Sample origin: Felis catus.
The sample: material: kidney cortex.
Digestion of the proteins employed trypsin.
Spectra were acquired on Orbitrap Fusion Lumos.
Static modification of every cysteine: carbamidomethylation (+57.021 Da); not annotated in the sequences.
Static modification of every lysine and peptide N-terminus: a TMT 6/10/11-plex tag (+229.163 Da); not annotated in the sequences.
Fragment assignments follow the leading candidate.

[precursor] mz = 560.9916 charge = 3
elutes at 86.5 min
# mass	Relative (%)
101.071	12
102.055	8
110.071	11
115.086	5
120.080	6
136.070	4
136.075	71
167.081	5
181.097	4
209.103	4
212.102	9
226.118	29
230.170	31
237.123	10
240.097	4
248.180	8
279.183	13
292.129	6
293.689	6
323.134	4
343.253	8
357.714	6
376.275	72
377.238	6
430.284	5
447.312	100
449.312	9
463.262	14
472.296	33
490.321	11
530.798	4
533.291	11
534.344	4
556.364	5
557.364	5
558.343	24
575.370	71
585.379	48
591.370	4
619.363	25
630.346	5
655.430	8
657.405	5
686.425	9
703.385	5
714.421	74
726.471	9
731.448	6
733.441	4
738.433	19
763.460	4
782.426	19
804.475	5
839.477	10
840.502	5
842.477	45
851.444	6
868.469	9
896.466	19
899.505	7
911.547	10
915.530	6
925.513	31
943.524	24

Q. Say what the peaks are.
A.
ion	m/z
y1+ +K	376.275
y2+ +A	447.312
y3+ +Q	575.370
y4+ +Y	738.433
y5+ +T	839.477
b1+ +L	343.253
b2+ +E	472.296
b3+ +L	585.379
b4+ +E	714.421
b5+ +Q	842.477
b6+ +T	943.524
y2-NH3+	430.284
y3-NH3+	558.343
b6-H2O+	925.513
a4+	686.425
a6+	915.530
internal-YQ	292.129
Imm-Q	101.071
Imm-E	102.055
Imm-Y	136.075
whole tag	230.170

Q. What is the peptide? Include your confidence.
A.
1. LELEQTYQAK (prob. 0.99)